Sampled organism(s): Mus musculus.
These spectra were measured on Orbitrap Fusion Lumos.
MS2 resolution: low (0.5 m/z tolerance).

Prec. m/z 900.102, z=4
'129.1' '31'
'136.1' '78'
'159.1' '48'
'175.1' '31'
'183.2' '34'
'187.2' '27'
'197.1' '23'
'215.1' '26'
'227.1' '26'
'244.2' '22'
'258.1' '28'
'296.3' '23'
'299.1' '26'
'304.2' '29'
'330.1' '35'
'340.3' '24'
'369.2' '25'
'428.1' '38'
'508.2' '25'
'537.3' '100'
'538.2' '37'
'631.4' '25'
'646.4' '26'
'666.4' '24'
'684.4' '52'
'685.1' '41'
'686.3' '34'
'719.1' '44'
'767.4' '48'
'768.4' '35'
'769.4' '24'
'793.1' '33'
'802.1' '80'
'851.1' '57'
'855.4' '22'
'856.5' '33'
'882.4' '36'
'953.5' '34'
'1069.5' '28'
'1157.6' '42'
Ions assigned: no assignments
Top hit: unassigned
Neutral mass: 3596.379 Da